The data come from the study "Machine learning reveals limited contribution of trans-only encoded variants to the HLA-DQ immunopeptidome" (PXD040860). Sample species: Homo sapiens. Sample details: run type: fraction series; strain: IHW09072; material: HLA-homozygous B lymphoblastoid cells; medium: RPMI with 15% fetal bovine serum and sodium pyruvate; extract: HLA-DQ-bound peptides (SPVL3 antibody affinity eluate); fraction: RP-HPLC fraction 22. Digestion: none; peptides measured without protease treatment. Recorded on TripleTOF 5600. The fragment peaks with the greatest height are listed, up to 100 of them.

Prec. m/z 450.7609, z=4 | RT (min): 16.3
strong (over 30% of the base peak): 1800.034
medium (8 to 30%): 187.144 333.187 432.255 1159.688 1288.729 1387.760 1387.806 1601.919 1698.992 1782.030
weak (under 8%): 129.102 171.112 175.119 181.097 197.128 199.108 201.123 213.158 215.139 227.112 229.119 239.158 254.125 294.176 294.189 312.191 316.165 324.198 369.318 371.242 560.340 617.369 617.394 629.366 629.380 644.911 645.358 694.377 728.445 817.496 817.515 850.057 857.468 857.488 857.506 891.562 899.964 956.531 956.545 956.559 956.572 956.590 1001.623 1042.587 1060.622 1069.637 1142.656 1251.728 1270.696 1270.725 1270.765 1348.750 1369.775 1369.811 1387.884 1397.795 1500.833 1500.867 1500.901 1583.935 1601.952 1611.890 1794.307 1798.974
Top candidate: TPTLVEVSRSLGKVGTR, probability 0.99
Calculated monoisotopic mass: 1799.0265 Da | Precursor mass error: -6.7 ppm | Share of listed intensity explained: 74% | Bond coverage: 12 of 16 | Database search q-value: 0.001 | Taxon: Bos taurus | Precursor neutral mass: 1799.014 Da | Order not fixed by the main ion series: S8-R9, S10-L11, G12-K13, G15-T16
Annotated peaks: 171.11 [a2]; 175.12 [y1]; 181.10 [b2-H2O]; 187.14 [int(TL-CO)]; 197.13 [int(TL-H2O)]; 199.11 [b2]; 201.12 [int(SL)]; 213.16 [int(LV)]; 215.14 [int(TL)]; 229.12 [int(VE)]; 312.19 [int(PTL)]; 316.17 [y3-NH3]; 333.19 [y3]; 432.26 [y4]; 617.37 [y6]; 817.50 [y8]; 956.56 [y9-NH3]; 1060.62 [y10]; 1142.66 [y11-NH3]; 1159.69 [y11]; 1270.73 [y12-H2O]; 1288.73 [y12]; 1369.78 [y13-H2O]; 1387.81 [y13]; 1500.90 [y14]; 1583.94 [y15-H2O]; 1601.92 [y15]; 1698.99 [y16]; 1800.03 [prec]